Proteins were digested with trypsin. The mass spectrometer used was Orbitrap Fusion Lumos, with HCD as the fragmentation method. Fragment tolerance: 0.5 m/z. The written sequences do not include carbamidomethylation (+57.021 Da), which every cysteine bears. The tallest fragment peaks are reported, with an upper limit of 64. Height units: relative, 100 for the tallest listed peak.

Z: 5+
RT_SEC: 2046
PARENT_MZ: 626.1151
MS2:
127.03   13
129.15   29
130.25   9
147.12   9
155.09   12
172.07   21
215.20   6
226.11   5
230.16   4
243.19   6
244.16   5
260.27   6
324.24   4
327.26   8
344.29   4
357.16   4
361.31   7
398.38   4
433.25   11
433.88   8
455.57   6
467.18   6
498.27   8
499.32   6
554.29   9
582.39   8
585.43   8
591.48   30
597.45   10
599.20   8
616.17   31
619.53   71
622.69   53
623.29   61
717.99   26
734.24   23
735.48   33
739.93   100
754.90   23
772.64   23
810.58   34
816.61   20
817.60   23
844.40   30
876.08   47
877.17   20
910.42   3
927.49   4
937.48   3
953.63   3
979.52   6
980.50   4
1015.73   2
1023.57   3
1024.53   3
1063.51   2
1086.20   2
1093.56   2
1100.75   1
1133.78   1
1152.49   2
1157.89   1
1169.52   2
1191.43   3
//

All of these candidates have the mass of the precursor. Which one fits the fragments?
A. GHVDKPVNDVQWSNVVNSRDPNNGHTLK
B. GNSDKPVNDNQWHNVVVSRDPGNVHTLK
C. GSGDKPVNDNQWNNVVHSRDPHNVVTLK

Final answer: B, GNSDKPVNDNQWHNVVVSRDPGNVHTLK. Matched b and y fragment ions: 9 for A, 27 for B and 9 for C.

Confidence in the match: 99%
Assigned peaks: {"y1-H2O": 129.15, "y1": 147.12, "b2-NH3": 155.09, "b2": 172.07, "y2-NH3": 243.19, "y2": 260.27, "y3-NH3": 344.29, "b4-NH3": 357.16, "y3": 361.31, "y8 2+": 433.25, "y4": 498.27, "b6-NH3": 582.39, "b11 2+": 585.43, "y16 3+": 591.48, "y5": 597.45, "b6": 599.20, "parent-H2O 5+": 622.69, "y19 3+": 734.24, "b20 3+": 754.90, "y20 3+": 772.64, "y21 3+": 810.58, "b23 3+ or b15-H2O 2+": 844.40, "y23 3+": 876.08, "b9-NH3": 910.42, "b9": 927.49, "y17 2+": 979.52, "b10-H2O": 1023.57, "b11": 1169.52}